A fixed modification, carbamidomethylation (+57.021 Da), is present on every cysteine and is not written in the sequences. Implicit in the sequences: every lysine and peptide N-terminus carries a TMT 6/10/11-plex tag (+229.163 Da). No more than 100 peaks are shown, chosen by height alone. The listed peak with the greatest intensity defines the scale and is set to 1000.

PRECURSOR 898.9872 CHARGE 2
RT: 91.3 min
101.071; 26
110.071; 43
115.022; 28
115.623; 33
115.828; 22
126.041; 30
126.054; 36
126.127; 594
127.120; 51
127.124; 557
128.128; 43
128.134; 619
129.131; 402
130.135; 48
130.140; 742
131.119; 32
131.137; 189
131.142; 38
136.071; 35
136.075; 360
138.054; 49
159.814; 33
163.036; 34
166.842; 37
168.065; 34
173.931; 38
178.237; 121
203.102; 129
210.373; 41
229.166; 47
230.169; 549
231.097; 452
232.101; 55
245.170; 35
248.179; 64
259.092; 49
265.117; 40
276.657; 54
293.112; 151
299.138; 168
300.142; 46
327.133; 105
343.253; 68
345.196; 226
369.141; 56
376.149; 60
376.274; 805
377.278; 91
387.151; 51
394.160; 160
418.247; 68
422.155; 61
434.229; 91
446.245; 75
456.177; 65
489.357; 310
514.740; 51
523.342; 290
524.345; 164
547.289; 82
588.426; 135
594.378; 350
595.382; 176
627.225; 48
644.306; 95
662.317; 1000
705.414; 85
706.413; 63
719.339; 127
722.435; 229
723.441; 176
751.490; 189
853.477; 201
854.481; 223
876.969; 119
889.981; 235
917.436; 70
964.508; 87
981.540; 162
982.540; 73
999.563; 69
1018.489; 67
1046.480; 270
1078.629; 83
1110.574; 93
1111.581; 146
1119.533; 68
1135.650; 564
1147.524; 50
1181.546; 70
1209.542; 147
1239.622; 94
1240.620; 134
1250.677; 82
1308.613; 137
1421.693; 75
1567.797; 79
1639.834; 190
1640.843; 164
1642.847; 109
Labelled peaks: 376.274 y1; 489.357 y2; 588.426 y3; 751.490 y4; 1078.629 y7; 1135.650 y8; 1250.677 y9; 345.196 b1; 446.245 b2; 547.289 b3; 662.317 b4; 719.339 b5; 917.436 b7; 1046.480 b8; 1209.542 b9; 1308.613 b10; 1421.693 b11; 644.306 b4-H2O; 418.247 a2; 1018.489 a8; 1181.546 a9; 889.981 precursor-H2O++; 203.102 internal TT; 231.097 internal TE; 265.117 internal EY-CO; 293.112 internal EY; 376.149 internal TEY-H2O; 394.160 internal TEY; 136.075 Imm-Y; 230.169 whole tag; 126.127 reporter ion; 127.120 reporter ion; 127.124 reporter ion; 128.128 reporter ion; 128.134 reporter ion; 129.131 reporter ion; 130.135 reporter ion; 130.140 reporter ion; 131.137 reporter ion; 131.142 reporter ion; 232.101 internal TE isotope; 377.278 y1 isotope
Likeliest peptide: DTTDGPTEYVLK
Confidence in the match: confident, 99%
PTMs: only the fixed ones | Monoisotopic mass: 1795.9609 Da | From protein: Hydroxylysine kinase (HYKK, A0ABI7XHB0) | Protein's organism: Felis catus | Observed mass: 1795.960 Da | Order not shown by the fragments: P6-T7

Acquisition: This one is from Felis catus. Recorded for this sample: material: kidney cortex. Proteins were digested with trypsin. Spectra from Orbitrap Fusion Lumos.